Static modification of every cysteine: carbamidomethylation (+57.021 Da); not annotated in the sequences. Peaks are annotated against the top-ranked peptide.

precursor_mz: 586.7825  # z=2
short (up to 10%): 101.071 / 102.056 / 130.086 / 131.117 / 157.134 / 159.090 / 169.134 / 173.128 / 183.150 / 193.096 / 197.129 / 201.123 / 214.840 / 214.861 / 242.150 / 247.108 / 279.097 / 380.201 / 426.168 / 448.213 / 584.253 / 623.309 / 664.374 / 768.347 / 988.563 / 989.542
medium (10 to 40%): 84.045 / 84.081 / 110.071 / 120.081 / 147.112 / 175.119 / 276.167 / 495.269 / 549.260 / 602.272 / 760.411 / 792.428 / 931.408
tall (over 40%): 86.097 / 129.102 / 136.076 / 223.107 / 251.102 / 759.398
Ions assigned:
  175.12 y1 +R
  276.17 y2 +T
  448.21 y4 +GD
  549.26 y5 +T
  759.40 y7 +PL
  380.20 y7++
  251.10 b2 +SY
  223.11 a2
  86.10 L/I immonium
  136.08 Y immonium
Sequence: SYYPLTGDTR (0.99)
Mods: none; Molecular formula: C52H77N13O18; Mass error: -0.4 ppm; Intensity explained: 51%; Bonds covered: 6 of 9; Source protein: Apolipoprotein B-100 (APOB, P04114); Position in protein: 991-1000; Organism: Homo sapiens; Observed mass: 1171.550 Da; Specificity: one end was not made by the enzyme

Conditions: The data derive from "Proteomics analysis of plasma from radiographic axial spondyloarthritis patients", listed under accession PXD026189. Sampled organism(s): Homo sapiens. Sample conditions: material: depleted plasma; treatment: adalimumab; clinical group: axial spondyloarthritis, non-responder. Enzyme: trypsin. Instrument: Q Exactive HF.